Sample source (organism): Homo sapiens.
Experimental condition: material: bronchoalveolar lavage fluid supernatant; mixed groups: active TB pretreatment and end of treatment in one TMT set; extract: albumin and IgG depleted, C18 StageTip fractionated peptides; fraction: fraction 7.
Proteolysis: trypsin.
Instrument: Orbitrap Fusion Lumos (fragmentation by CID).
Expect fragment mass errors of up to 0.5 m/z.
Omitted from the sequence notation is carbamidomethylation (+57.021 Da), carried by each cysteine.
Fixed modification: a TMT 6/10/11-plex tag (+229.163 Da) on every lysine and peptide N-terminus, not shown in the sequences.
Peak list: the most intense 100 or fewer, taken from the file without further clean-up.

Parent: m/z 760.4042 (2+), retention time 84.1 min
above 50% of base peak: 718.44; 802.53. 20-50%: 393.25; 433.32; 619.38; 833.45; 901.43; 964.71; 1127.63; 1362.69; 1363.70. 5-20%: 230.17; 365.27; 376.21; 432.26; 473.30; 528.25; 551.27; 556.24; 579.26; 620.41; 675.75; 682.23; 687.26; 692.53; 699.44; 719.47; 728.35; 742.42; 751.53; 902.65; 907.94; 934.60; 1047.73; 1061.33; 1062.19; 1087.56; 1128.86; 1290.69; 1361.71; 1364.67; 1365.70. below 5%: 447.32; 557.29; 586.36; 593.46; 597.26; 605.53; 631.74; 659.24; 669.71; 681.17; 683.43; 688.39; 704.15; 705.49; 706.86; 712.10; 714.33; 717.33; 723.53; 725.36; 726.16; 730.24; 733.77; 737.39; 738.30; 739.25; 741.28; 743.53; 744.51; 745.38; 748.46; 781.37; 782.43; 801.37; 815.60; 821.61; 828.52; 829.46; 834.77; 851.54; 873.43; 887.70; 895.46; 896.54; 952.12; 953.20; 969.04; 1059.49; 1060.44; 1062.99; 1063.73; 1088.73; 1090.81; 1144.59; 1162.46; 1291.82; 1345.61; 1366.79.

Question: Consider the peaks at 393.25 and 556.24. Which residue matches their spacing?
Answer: Observed 162.99, residue mass 163.06, matched to tyrosine (Y).

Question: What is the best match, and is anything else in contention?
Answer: YYMDVWGK
Reliability: 99%

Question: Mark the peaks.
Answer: 376.21 (y1+), 433.32 (y2+), 619.38 (y3+), 718.44 (y4+), 833.45 (y5+), 964.71 (y6+), 1127.63 (y7+), 393.25 (b1+), 556.24 (b2+), 687.26 (b3+), 802.53 (b4+), 901.43 (b5+), 1087.56 (b6+), 1144.59 (b7+), 365.27 (a1+), 528.25 (a2+), 873.43 (a5+), 1059.49 (a6+), 751.53 (precursor-H2O++), 557.29 (b2+ iso1), 620.41 (y3+ iso1), 688.39 (b3+ iso1), 719.47 (y4+ iso1), 1088.73 (b6+ iso1)

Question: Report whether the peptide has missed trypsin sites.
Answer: No.

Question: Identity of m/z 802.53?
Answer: m/z 802.53 is due to b4+, that is, the first 4 residues (YYMD), charge 1+.

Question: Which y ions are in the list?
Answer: y1, y2, y3, y4, y5, y6 and y7.